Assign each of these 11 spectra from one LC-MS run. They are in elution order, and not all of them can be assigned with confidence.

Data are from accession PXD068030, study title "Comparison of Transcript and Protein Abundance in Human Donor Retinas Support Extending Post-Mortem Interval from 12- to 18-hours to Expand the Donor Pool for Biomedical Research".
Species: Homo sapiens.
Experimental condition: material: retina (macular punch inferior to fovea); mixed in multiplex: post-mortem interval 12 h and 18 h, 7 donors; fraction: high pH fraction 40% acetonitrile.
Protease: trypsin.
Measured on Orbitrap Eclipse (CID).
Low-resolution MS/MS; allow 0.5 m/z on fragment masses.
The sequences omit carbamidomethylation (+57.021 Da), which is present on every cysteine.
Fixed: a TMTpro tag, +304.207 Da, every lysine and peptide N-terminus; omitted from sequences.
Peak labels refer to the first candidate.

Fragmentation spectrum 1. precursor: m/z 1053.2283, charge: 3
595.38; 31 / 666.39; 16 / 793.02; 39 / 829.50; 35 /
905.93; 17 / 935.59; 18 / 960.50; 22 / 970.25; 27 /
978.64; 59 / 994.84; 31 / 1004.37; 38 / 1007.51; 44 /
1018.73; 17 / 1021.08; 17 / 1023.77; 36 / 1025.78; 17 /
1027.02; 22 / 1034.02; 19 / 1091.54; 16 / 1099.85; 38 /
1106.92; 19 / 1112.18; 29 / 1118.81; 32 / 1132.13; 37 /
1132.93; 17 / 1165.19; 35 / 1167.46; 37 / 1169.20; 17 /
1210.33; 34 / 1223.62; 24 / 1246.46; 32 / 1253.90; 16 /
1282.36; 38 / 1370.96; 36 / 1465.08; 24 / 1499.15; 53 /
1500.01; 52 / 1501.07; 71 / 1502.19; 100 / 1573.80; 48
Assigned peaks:
y(3)	595.38
y(4)	666.39
y(5)	829.50
y(6)	960.50
y(7)	1091.54
y(11)	1573.80
y(14)++	1112.18
y(16)++	1210.33
y(17)++	1253.90
y(19)++	1370.96
b(6)	935.59
b(9)++	793.02
b(11)++	905.93
b(12)++	970.25
b(13)++	1034.02
b(14)++	1099.85
b(15)++	1165.19
b(16)++	1246.46
b(17)++	1282.36
Putative IDs:
1) IFSSPVGCKPEQQMMYAGSK (firm)

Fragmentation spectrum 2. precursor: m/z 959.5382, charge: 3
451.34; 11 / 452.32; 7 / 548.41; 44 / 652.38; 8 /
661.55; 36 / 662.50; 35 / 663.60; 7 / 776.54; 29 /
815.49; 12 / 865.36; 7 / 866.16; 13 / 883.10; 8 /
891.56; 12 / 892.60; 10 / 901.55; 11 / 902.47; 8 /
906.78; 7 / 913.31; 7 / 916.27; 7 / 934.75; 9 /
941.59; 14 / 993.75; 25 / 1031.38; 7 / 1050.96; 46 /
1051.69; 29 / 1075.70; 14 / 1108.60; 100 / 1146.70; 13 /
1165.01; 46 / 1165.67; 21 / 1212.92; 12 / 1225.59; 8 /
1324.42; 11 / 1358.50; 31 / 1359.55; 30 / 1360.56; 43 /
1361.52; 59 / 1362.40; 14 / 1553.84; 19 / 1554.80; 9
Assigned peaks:
y(1)	451.34
y(2)	548.41
y(3)	661.55
y(4)	776.54
y(5)	891.56
y(9)++	866.16
y(10)++	901.55
b(3)	652.38
b(4)	815.49
b(6)	1075.70
b(7)	1146.70
b(10)	1553.84
b(11)++	993.75
b(12)++	1050.96
b(13)++	1108.60
b(14)++	1165.01
b(10) M+1	1554.80
Putative IDs:
1) FSLYFLAYEDKN[Deamidated]DIPK (firm)

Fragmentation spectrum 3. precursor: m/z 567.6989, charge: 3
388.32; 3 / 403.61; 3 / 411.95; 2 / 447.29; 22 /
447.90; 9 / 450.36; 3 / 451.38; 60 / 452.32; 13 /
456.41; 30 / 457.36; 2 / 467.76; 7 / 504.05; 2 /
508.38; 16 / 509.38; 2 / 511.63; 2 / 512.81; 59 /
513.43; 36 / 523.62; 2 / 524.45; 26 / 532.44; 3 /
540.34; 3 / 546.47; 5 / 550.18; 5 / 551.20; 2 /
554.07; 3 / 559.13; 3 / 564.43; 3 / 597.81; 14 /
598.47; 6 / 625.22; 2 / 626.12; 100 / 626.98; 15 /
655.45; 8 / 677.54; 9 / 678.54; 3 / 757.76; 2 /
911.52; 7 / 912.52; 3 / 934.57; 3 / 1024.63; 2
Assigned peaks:
y(1)	451.38
y(2)	564.43
y(3)	677.54
y(9)++	655.45
b(6)	911.52
b(6)++	456.41
b(7)	1024.63
b(7)++	512.81
b(9)++	626.12
y(2)-H2O	546.47
b(6)-H2O++	447.29
y(1) M+1	452.32
y(3) M+1	678.54
b(6) M+1	912.52
Putative IDs:
1) STLFSALLIK (good)

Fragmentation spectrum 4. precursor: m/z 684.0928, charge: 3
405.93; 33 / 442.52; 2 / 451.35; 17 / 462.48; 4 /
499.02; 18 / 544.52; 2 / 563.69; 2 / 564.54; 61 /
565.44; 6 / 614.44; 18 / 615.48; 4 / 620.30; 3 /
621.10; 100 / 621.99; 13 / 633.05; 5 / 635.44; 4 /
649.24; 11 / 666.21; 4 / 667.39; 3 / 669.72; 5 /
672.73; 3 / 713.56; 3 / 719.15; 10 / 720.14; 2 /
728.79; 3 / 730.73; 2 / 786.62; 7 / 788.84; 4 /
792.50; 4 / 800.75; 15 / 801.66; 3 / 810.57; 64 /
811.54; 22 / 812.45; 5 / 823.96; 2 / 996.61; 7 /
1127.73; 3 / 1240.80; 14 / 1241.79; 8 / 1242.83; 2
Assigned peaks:
y(1)	451.35
y(2)	614.44
y(3)	713.56
y(4)	810.57
y(4)++	405.93
y(5)++	462.48
y(8)++	633.05
b(5)	786.62
b(6)++	442.52
b(7)	996.61
b(7)++	499.02
b(8)	1127.73
b(8)++	564.54
b(9)	1240.80
b(9)++	621.10
b(11)++	719.15
b(12)++	800.75
y(4)-H2O	792.50
y(2) M+1	615.48
y(4) M+1	811.54
b(9) M+1	1241.79
Putative IDs:
1) LSAPLPIMLPVYK (firm)

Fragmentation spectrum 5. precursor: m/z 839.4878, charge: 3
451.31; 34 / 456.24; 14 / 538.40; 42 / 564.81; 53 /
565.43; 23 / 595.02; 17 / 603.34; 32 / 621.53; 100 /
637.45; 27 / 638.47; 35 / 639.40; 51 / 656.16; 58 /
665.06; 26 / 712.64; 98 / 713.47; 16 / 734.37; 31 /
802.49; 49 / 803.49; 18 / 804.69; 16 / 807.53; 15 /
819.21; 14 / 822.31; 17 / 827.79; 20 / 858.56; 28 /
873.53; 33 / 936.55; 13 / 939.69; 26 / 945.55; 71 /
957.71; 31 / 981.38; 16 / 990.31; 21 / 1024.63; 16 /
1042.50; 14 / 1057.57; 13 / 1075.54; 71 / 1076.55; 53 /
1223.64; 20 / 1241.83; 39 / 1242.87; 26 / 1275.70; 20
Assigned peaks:
y(1)	451.31
y(2)	538.40
y(3)	639.40
y(4)	802.49
y(5)	873.53
y(7)	1075.54
y(8)++	595.02
y(9)	1275.70
y(9)++	638.47
b(5)	858.56
b(6)	957.71
b(9)	1241.83
b(9)++	621.53
b(10)++	665.06
b(13)++	822.31
b(16)++	990.31
b(10)-H2O++	656.16
b(11)-H2O++	712.64
b(17)-H2O++	1024.63
b(15)++ or b(6)-H2O	939.69
y(7)-H2O or y(17)++	1057.57
y(4) M+1	803.49
y(7) M+1	1076.55
b(9) M+1	1242.87
Putative IDs:
1) VLDLIVNGISIN[Deamidated]SAYTSK (firm)

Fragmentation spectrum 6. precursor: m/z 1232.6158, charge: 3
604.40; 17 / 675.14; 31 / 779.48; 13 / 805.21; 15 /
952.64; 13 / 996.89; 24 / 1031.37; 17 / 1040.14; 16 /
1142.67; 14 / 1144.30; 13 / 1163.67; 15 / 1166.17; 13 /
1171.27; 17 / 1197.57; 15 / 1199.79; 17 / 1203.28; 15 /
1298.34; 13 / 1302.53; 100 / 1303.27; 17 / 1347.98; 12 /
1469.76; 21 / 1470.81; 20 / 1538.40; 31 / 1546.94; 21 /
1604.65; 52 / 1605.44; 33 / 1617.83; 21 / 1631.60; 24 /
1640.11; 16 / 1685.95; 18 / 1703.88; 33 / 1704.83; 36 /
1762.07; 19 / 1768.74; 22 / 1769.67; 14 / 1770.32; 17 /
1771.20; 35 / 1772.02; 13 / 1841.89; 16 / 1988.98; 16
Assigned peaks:
y(11)	1197.57
y(15)	1469.76
y(17)	1703.88
b(3)	604.40
b(8)	1163.67
b(10)++	675.14
b(12)++	805.21
b(16)++	1040.14
b(16)-H2O++ or y(29)+++	1031.37
y(15) M+1	1470.81
y(17) M+1	1704.83
Putative IDs:
1) LADQCTGLQGFLVFHSFGGGTGSGFTSLLMER isolated at M+1 (fair)

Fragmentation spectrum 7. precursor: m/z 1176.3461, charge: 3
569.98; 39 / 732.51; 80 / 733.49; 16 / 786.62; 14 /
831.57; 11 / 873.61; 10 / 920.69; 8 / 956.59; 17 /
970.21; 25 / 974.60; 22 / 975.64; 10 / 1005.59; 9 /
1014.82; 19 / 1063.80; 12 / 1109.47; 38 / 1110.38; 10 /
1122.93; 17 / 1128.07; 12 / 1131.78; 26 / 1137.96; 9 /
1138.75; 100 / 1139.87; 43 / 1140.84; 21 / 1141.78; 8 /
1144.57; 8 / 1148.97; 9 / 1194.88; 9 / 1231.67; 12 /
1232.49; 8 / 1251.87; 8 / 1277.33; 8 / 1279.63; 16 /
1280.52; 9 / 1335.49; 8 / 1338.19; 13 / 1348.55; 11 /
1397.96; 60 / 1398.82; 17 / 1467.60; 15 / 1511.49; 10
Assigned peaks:
y(4)	732.51
y(5)	831.57
y(8)	1138.75
y(8)++	569.98
y(9)	1251.87
b(5)	786.62
b(6)	873.61
b(7)	974.60
b(17)++	1014.82
b(19)++	1137.96
b(20)++	1194.88
b(23)++	1348.55
b(24)++	1397.96
b(7)-H2O	956.59
b(15)-H2O++	920.69
b(16)-H2O++	970.21
b(17)-H2O++	1005.59
y(4) M+1	733.49
b(7) M+1	975.64
y(8) M+1	1139.87
Putative IDs:
1) LIAALSTPSQQVQESVASCLPPLVPAIK isolated at M+1 (good)

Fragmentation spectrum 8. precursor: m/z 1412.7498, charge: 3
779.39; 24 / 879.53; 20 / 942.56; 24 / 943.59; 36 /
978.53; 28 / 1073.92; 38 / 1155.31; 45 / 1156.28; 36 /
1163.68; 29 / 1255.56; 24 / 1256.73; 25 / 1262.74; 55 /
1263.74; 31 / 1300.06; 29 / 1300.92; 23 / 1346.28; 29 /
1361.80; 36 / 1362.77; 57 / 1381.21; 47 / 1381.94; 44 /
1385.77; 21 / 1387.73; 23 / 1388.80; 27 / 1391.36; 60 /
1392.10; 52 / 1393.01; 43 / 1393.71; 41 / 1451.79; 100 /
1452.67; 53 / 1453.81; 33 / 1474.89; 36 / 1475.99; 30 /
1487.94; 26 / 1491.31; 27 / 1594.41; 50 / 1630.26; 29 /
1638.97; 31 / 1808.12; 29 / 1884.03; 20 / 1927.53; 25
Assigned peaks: no ion series assigned
Putative IDs: unassigned

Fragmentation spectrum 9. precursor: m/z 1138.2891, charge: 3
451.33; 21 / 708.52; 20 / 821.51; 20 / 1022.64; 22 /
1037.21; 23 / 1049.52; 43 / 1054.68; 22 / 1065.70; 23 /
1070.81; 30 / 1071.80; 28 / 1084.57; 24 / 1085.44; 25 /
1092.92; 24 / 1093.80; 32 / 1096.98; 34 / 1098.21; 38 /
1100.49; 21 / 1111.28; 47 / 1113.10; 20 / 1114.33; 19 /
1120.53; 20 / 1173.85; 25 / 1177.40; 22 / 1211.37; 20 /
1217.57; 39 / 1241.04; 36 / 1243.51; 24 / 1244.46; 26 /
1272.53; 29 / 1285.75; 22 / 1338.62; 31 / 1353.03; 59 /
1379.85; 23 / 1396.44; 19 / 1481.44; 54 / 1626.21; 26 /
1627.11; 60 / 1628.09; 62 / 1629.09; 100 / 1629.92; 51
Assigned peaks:
y(1)	451.33
y(4)	708.52
y(5)	821.51
y(8)	1092.92
y(20)++	1211.37
b(6)	1120.53
b(15)++	1054.68
b(16)++	1111.28
b(18)++	1217.57
b(21)++	1353.03
b(22)++	1396.44
b(24)++	1481.44
y(9)-H2O	1173.85
Putative IDs:
1) FYYNVESCGSLRPETIVLSALSGLK isolated at M+1 (good)

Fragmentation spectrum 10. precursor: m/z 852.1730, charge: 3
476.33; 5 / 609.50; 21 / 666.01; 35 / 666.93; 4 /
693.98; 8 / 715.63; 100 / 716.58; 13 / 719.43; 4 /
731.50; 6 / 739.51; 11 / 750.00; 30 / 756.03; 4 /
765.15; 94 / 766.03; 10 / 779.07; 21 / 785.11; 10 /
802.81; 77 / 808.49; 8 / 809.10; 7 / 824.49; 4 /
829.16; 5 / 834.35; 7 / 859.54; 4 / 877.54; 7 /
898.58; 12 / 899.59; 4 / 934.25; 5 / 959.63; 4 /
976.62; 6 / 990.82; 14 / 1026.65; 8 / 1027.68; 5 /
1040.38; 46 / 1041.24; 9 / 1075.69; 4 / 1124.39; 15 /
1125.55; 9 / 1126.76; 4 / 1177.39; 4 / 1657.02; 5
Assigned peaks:
y(5)	476.33
y(9)	898.58
y(10)	1026.65
b(7)	959.63
b(9)++	609.50
b(10)++	666.01
b(11)++	715.63
b(12)++	765.15
b(13)	1657.02
b(13)++	829.16
b(14)++	877.54
b(15)++	934.25
b(16)++	990.82
b(17)++	1040.38
b(12)-H2O++	756.03
b(19)-H2O++	1124.39
y(9) M+1	899.59
y(10) M+1	1027.68
Putative IDs:
1) GGISNILEELVVQPLLVSVSAL (tentative)

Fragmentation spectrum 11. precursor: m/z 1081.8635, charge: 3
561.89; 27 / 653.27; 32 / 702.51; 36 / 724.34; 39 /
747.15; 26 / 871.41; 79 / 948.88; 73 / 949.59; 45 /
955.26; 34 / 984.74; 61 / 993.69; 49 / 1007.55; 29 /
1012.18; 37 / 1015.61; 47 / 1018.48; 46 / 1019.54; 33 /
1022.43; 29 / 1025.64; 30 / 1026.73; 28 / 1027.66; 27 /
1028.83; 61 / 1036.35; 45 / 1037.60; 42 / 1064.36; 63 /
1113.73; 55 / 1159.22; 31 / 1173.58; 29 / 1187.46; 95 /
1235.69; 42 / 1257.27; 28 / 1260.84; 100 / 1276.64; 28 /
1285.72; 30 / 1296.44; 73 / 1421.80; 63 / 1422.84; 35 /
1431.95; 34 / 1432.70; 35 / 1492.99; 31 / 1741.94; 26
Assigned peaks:
y(6)	653.27
y(7)	724.34
y(8)	871.41
y(9)	1018.48
y(11)	1276.64
b(8)++	561.89
b(9)	1235.69
b(11)	1421.80
b(12)	1492.99
b(12)++	747.15
b(15)++	948.88
b(16)++	984.74
b(18)++	1113.73
b(19)++	1187.46
b(20)++	1260.84
b(21)++	1296.44
b(24)++	1431.95
y(9) M+1	1019.54
b(11) M+1	1422.84
Putative IDs:
1) GGELISNFISVAEQFAEEFFAGDVESF (good)